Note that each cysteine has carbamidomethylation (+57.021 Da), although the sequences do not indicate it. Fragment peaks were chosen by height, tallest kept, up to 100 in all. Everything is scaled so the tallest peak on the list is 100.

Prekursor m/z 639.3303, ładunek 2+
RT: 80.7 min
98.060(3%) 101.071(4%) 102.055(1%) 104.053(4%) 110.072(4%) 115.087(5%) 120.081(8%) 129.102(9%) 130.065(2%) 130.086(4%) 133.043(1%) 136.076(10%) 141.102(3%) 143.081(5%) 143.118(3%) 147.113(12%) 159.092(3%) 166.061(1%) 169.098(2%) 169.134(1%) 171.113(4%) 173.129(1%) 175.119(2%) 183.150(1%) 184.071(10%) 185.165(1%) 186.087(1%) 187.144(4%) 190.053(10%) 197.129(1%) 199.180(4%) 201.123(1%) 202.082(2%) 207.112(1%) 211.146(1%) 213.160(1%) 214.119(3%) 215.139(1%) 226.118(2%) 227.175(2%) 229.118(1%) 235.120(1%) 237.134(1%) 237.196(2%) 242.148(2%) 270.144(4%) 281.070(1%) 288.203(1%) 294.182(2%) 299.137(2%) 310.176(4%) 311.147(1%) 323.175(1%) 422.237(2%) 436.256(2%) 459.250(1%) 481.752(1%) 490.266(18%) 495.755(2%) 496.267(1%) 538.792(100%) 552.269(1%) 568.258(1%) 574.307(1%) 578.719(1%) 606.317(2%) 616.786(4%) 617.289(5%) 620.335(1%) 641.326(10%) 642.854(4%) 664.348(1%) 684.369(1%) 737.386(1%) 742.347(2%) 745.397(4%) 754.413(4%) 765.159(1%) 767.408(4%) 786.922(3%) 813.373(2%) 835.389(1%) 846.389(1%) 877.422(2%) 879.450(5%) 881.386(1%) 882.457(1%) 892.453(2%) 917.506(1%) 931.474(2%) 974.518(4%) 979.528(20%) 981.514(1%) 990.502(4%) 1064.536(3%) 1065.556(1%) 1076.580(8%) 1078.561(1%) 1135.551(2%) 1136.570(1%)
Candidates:
- (carb)-SAPPQLPSFYK | 99%
Elemental formula: C60H88N14O17
Monoisotopic mass: 1276.6452 Da
Mass error: +0.7 ppm
Explained intensity: 59%
Cleavages seen: 7 of 10
From protein: ATP-dependent RNA helicase DDX42 (DDX42, Q86XP3)
Precursor neutral mass: 1276.646 Da
Labelled peaks: y9²⁺ 538.79 | y8 979.53 | y8²⁺ 490.27 | y1 147.11 | y5 641.33 | imm. Y 136.08 | b2-H2O 184.07 | y1-H2O 129.10 | y9 1076.58 | imm. F 120.08 | y1-NH3 130.09 | imm. Q 101.07 | y6 754.41 | y2 310.18 | int. AP-CO 141.10 | int. AP 169.10 | int. PQ 226.12 | int. PPQL 436.26 | b3 299.14 | int. QL 242.15 | b2 202.08 | y6-NH3 737.39 | y10²⁺ 574.31 | int. LP 211.15 | int. LP-CO 183.15 | y8-NH3²⁺ 481.75

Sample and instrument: The biological source of the sample is Homo sapiens. Recorded for this sample: strain: U2OS; treatment: hydroxyurea; time: 24 h; extract: His10-SUMO-2 conjugate purification (denaturing). Protein digestion was performed with trypsin. Fragmentation type: HCD.